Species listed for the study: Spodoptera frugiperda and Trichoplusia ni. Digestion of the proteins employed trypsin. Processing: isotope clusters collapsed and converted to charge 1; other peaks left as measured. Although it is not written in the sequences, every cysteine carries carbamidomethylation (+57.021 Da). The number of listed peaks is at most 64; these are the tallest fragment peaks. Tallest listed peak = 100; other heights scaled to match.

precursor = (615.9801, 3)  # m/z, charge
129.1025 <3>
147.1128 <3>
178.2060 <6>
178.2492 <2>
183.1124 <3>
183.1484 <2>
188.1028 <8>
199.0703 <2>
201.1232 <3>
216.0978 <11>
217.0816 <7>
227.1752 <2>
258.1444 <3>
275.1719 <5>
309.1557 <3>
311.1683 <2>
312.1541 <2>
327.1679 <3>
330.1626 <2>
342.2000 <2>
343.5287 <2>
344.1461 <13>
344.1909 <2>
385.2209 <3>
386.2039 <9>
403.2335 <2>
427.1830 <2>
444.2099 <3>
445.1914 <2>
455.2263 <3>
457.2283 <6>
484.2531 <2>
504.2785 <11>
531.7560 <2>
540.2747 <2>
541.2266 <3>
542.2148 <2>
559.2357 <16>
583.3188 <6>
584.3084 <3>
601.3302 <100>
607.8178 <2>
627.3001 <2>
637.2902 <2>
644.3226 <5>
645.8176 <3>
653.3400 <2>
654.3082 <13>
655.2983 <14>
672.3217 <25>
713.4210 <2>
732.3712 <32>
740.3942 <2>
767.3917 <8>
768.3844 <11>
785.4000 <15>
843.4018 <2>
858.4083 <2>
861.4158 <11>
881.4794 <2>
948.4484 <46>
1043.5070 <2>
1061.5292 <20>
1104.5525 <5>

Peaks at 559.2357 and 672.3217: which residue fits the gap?
Observed difference: 113.0860. Matching residue: leucine or isoleucine (L/I). Residue mass: 113.0841.

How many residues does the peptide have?
Residue count: 16.

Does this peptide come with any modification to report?
None.

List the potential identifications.
NTLDDIILSEMPTQQK, confident, 99%

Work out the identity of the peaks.
601.3302 y5
948.4484 y8
732.3712 y6
672.3217 b6
1061.5292 y9
559.2357 b5
785.4000 b7
655.2983 b6-NH3
344.1461 int LDD
654.3082 b6-H2O
768.3844 b7-NH3
861.4158 y7
216.0978 b2
504.2785 y4
386.2039 y3-NH3
767.3917 b7-H2O
188.1028 a2
217.0816 int SE
457.2283 int LDDI
583.3188 y5-H2O
275.1719 y2
644.3226 a6
309.1557 int PTQ-H2O
201.1232 int LS
385.2209 y3-H2O
541.2266 b5-H2O
584.3084 y5-NH3
129.1025 y1-H2O
147.1128 y1
455.2263 int PTQQ
444.2099 b4
183.1124 int LS-H2O
258.1444 y2-NH3
327.1679 int PTQ
843.4018 y7-H2O
445.1914 int TLDD
403.2335 y3
311.1683 b3-H2O
199.0703 b2-NH3
227.1752 int II
542.2148 b5-NH3
427.1830 b4-NH3
312.1541 b3-NH3
342.2000 int DII

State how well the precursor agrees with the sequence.
Since the calculated m/z is 615.9803, the error works out to -0.3 ppm.